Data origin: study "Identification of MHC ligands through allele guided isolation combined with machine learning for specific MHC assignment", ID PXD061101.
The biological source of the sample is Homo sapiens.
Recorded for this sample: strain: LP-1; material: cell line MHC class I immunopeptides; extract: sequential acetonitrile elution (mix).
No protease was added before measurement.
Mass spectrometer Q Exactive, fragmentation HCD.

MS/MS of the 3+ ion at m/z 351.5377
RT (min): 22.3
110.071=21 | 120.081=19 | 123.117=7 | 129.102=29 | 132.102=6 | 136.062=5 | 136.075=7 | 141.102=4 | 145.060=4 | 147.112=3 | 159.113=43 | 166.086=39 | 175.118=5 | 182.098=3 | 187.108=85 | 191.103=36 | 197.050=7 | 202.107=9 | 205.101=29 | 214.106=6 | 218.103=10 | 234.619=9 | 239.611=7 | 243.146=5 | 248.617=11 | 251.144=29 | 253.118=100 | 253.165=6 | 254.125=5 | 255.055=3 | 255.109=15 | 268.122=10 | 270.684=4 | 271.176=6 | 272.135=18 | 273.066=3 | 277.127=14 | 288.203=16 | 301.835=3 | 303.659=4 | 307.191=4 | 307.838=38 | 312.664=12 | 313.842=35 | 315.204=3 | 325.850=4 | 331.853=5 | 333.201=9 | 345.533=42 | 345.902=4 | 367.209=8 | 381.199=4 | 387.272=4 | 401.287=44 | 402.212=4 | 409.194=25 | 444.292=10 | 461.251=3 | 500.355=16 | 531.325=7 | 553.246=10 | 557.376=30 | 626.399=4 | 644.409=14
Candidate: DRHSGVLRL
Certainty: secure
Intensity explained: 36%; Protein: Cadherin-related family member 1 (CDHR1, Q96JP9); Protein positions: 184-192; Residues the ladder does not order: D1-R2
Labelled peaks:
110.071=21 H immonium | 120.081=19 unassigned | 123.117=7 unassigned | 129.102=29 unassigned | 132.102=6 y1 | 136.062=5 unassigned | 136.075=7 unassigned | 141.102=4 unassigned | 145.060=4 unassigned | 147.112=3 unassigned | 159.113=43 unassigned | 166.086=39 unassigned | 175.118=5 unassigned | 182.098=3 unassigned | 187.108=85 unassigned | 191.103=36 unassigned | 197.050=7 unassigned | 202.107=9 unassigned | 205.101=29 b3^2+ | 214.106=6 unassigned | 218.103=10 unassigned | 234.619=9 unassigned | 239.611=7 b4-H2O^2+ | 243.146=5 unassigned | 248.617=11 b4^2+ | 251.144=29 unassigned | 253.118=100 unassigned | 253.165=6 unassigned | 254.125=5 b2-H2O | 255.055=3 unassigned | 255.109=15 b2-NH3 | 268.122=10 b5-H2O^2+ | 270.684=4 unassigned | 271.176=6 y2-NH3 | 272.135=18 b2 | 273.066=3 unassigned | 277.127=14 b5^2+ | 288.203=16 y2 | 301.835=3 unassigned | 303.659=4 unassigned | 307.191=4 unassigned | 307.838=38 unassigned | 312.664=12 unassigned | 313.842=35 unassigned | 315.204=3 unassigned | 325.850=4 unassigned | 331.853=5 unassigned | 333.201=9 unassigned | 345.533=42 p-H2O^3+ | 345.902=4 unassigned | 367.209=8 unassigned | 381.199=4 a3 | 387.272=4 unassigned | 401.287=44 y3 | 402.212=4 unassigned | 409.194=25 b3 | 444.292=10 unassigned | 461.251=3 b8^2+ | 500.355=16 y4 | 531.325=7 unassigned | 553.246=10 b5 | 557.376=30 y5 | 626.399=4 y6-H2O | 644.409=14 y6